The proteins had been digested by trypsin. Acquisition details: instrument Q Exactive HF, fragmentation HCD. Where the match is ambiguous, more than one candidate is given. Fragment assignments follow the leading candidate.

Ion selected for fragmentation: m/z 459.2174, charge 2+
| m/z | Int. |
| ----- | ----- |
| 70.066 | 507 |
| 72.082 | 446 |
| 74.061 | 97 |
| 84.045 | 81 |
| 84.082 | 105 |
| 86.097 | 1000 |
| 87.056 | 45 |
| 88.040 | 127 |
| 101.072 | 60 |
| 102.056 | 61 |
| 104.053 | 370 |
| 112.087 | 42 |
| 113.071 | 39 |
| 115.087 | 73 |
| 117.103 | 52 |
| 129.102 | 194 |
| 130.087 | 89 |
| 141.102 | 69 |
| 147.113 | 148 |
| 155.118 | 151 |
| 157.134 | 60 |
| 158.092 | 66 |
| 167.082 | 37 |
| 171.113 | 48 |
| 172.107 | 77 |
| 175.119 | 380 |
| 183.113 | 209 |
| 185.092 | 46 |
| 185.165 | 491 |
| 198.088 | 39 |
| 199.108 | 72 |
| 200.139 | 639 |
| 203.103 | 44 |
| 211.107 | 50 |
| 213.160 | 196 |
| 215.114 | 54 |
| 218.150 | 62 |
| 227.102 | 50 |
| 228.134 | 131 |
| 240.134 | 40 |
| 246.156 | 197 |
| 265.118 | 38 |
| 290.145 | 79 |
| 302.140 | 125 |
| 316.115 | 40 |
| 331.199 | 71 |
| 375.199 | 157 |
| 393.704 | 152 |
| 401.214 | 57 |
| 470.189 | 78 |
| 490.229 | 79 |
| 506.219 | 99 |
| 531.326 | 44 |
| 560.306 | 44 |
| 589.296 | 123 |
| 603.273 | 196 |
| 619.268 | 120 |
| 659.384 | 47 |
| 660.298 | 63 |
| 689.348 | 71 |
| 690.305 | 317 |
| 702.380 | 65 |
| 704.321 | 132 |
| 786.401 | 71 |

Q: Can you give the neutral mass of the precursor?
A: A neutral mass of 916.420 Da follows from (m/z − 1.00728) × 2.

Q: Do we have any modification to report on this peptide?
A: Modifications to report: none.

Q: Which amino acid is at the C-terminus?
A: R (arginine).

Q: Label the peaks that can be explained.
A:
| m/z | ion |
|---|---|
| 175.12 | y1 |
| 246.16 | y2 |
| 375.20 | y3 |
| 490.23 | y4 |
| 619.27 | y5 |
| 690.31 | y6 |
| 228.13 | b2 |
| 158.09 | y1-NH3 |
| 211.11 | b2-NH3 |
| 87.06 | a1 |
| 200.14 | a2 |
| 316.12 | internal-AED |
| 84.05 | E-H2O immonium |
| 86.10 | L/I immonium |
| 88.04 | D immonium |
| 102.06 | E immonium |
| 112.09 | R-NH3 immonium |

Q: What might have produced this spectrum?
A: NLAEDEAR (99%)

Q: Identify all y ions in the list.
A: y1, y2, y3, y4, y5 and y6.

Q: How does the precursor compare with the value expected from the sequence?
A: The error is -5.2 ppm, given a calculated m/z of 459.2198.

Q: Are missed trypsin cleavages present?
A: Zero missed sites.

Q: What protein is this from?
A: Lethal giant larvae homologue 2 domain-containing protein (LLGL1, A0ABI8AGG3), residues 1144 to 1151.